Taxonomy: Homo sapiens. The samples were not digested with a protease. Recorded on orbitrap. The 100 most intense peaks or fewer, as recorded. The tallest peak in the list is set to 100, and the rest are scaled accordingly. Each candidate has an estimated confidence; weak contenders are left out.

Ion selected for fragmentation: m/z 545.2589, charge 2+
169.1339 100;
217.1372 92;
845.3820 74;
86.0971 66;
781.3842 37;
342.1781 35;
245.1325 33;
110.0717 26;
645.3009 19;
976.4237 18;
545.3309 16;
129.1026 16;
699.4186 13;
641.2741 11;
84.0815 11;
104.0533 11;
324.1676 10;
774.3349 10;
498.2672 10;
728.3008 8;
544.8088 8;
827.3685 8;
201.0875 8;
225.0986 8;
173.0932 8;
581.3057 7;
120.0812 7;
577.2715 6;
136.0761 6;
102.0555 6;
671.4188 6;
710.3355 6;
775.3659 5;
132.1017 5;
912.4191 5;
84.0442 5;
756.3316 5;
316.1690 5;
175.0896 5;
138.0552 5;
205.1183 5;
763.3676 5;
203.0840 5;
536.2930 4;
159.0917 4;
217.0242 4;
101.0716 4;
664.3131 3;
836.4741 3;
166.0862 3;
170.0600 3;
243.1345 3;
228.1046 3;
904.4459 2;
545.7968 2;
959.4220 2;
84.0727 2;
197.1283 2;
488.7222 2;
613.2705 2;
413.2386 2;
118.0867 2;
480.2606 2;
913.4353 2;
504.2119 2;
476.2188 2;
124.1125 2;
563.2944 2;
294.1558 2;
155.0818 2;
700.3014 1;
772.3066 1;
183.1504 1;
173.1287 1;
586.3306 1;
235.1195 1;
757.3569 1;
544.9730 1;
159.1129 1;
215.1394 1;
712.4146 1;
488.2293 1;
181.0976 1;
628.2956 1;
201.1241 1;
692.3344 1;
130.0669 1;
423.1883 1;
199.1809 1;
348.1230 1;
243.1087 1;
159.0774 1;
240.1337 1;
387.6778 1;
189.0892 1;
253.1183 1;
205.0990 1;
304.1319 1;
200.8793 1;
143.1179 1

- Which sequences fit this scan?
  LMAEM(ox)GVHSV
Est. probability: 0.99

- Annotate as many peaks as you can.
  84.0442 imm(E-18), 86.0971 imm(L/I), 102.0555 imm(E), 104.0533 imm(M), 110.0717 imm(H), 118.0867 y1, 173.0932 internal AE-28, 175.0896 internal MA-28, 201.0875 internal AE, 203.0840 internal MA, 205.1183 y2, 217.1372 a2, 225.0986 internal HS, 245.1325 b2, 294.1558 internal GVH, 304.1319 internal M(ox)GV, 316.1690 b3, 324.1676 y3-18, 342.1781 y3, 348.1230 internal AEM(ox), 387.6778 y7^2, 423.1883 y8^2, 480.2606 y5-18, 488.7222 y9^2, 498.2672 y5, 581.3057 y6-64, 645.3009 y6, 756.3316 y7-18, 774.3349 y7, 781.3842 y8-64, 827.3685 y8-18, 845.3820 y8, 912.4191 y9-64, 976.4237 y9